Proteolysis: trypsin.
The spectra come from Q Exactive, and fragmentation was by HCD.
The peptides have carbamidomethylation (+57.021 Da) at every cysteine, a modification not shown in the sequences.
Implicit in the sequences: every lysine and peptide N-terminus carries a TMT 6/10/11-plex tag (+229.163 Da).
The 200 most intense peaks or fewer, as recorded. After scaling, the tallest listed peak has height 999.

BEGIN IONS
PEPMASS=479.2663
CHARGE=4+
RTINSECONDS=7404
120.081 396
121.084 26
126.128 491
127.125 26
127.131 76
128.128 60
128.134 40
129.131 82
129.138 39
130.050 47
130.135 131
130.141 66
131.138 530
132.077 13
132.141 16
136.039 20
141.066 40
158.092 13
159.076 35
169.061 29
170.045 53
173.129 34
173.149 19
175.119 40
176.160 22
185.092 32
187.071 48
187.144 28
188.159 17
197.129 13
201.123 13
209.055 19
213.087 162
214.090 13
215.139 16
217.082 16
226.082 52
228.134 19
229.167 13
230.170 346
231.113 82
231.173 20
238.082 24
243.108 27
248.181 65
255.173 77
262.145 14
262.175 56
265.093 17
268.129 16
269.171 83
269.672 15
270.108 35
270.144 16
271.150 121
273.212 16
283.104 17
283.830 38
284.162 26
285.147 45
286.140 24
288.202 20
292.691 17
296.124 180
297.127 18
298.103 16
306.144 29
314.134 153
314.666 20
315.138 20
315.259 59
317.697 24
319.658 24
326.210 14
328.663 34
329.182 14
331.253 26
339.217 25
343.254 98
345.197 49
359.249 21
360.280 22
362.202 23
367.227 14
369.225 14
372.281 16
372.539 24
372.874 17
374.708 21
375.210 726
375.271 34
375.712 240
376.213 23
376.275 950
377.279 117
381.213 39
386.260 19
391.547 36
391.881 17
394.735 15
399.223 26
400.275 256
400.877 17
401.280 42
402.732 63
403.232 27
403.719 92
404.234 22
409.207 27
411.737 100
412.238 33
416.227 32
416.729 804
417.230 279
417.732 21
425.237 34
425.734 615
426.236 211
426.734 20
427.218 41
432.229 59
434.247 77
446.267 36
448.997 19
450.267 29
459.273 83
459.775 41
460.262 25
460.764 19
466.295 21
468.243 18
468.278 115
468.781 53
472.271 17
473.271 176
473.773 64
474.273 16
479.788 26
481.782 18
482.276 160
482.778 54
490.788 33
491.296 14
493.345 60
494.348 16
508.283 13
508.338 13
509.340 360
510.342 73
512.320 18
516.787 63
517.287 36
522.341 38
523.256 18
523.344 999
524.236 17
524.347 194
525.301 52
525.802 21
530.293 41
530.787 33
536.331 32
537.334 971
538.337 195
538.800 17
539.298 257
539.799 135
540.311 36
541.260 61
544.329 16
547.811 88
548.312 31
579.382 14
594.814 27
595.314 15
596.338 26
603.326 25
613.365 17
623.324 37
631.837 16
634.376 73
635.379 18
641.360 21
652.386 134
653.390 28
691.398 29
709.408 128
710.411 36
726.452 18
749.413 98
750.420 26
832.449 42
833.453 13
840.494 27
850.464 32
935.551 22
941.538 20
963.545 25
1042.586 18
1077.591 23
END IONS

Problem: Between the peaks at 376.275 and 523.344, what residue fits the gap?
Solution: The difference is 147.069, which corresponds to phenylalanine (F), residue mass 147.068.

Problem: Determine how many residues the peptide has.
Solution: Number of residues: 13.

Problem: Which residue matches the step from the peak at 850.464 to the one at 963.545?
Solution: The distance between the peaks is 113.081, which fits the residue mass of leucine or isoleucine (L/I), 113.084.

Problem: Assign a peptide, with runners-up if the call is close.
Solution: LGHPDTLNQGEFK
Reliability: very high

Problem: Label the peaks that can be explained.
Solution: 523.344 y2; 537.334 b3; 376.275 y1; 416.729 b6-H2O^2; 375.210 b5^2; 425.734 b6^2; 131.138 tag reporter; 126.128 tag reporter; 120.081 imm. F; 509.340 a3; 230.170 intact tag; 417.230 b6-H2O^2 iso1; 539.298 b8^2; 400.275 b2; 375.712 b5^2 iso1; 426.236 b6^2 iso1; 538.337 b3 iso1; 524.347 y2 iso1; 296.124 internal PDT-H2O; 473.271 b7-H2O^2; 213.087 internal PD; 482.276 b7^2; 314.134 internal PDT; 539.799 b8^2 iso1; 652.386 y3; 130.135 tag reporter; 709.408 y4; 377.279 y1 iso1; 749.413 b5; 343.254 b1; 269.171 b3^2; 129.131 tag reporter; 127.131 tag reporter; 510.342 a3 iso1; 634.376 y3-H2O; 130.141 tag reporter; 473.773 b7-H2O^2 iso1; 541.260 internal PDTLN; 128.128 tag reporter; 315.259 a1; 262.175 y2^2; 482.778 b7^2 iso1; 187.071 internal GE; 832.449 b6-H2O; 401.280 b2 iso1; 530.293 b8-H2O^2; 427.218 internal PDTL; 128.134 tag reporter; 129.138 tag reporter; 623.324 b10-NH3^2; 710.411 y4 iso1; 159.076 internal GE-CO; 530.787 b8-NH3^2; 850.464 b6; 185.092 internal PD-CO; 691.398 y4-H2O; 169.061 internal GE-H2O; 653.390 y3 iso1; 187.144 internal TL-CO; 243.108 internal NQ; 594.814 b9-NH3^2; 127.125 tag reporter; 121.084 imm. F iso1; 750.420 b5 iso1; 963.545 b7; 603.326 b9^2; 317.697 b4^2; 1077.591 b8; 376.213 b5^2 iso2; 935.551 a7; 359.249 y1-NH3; 417.732 b6-H2O^2 iso2; 315.138 internal PDT iso1; 426.734 b6^2 iso2; 231.173 intact tag iso1; 228.134 internal LN; 297.127 internal PDT-H2O iso1; 635.379 y3-H2O iso1; 372.281 a2; 474.273 b7-H2O^2 iso2; 132.141 tag reporter iso1; 215.139 internal TL; 217.082 internal DT; 631.837 b10^2; 595.314 b9-NH3^2 iso1; 269.672 b3^2 iso1; 329.182 internal TLN; 197.129 internal TL-H2O; 214.090 internal PD iso1; 833.453 b6-H2O iso1

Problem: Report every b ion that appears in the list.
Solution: b1, b2, b3, b4, b5, b6, b7, b8, b9 and b10.